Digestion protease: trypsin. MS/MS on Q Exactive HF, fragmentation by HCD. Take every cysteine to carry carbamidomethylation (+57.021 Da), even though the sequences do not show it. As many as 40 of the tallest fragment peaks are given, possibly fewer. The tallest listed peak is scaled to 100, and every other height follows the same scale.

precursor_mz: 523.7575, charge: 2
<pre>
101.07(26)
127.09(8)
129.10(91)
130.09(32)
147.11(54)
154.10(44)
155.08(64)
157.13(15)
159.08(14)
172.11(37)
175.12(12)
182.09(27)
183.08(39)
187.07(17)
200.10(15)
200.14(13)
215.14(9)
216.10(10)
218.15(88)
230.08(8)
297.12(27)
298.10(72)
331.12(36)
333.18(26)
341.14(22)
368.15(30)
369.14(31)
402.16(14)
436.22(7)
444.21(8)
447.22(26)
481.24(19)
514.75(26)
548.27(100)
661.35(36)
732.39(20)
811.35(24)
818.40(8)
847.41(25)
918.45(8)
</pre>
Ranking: {"QADAITNDAK": "very high"}
Chemical formula: C42H71N13O18 | Share of listed intensity explained: 85% | Bond coverage: 9 of 9 | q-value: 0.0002 | Order taken from the database: none
Fragment matches: 548.27 -> y5, 129.10 -> y1-H2O, 218.15 -> y2, 298.10 -> b3-NH3, 147.11 -> y1, 183.08 -> b2-NH3, 172.11 -> a2, 331.12 -> internal TND, 661.35 -> y6, 130.09 -> y1-NH3, 369.14 -> b4-NH3, 368.15 -> b4-H2O, 182.09 -> b2-H2O, 297.12 -> b3-H2O, 514.75 -> parent-H2O^2, 333.18 -> y3, 101.07 -> a1, 447.22 -> y4, 847.41 -> y8, 811.35 -> b8-H2O, 732.39 -> y7, 481.24 -> b5-H2O, 187.07 -> internal AD, 200.10 -> b2, 159.08 -> internal AD-CO, 402.16 -> internal TNDA, 200.14 -> y2-H2O, 216.10 -> internal TN, 215.14 -> internal IT, 230.08 -> internal ND, 444.21 -> internal ITND, 918.45 -> y9